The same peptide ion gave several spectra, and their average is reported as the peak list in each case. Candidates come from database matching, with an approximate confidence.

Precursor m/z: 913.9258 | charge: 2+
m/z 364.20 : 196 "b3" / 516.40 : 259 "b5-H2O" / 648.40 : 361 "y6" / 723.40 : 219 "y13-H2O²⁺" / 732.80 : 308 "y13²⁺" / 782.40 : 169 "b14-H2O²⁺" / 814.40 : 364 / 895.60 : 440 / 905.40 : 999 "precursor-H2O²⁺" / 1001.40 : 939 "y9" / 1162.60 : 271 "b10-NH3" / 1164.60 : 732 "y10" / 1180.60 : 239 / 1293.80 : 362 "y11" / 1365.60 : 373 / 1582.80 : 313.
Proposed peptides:
* SLYVAEYHSESGEEVK	0.90
Elemental formula: C80H119N19O30
Theoretical neutral mass: 1825.8370 Da
Share of listed intensity explained: 74%
Residues whose order the peaks leave open: S1-Y3, V4-A5, H8-E10, S11-K16

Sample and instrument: The sample analysed here came from Danio rerio. Fragmentation mode: CID. Fragments were measured at unit resolution, so match them within 0.5 m/z.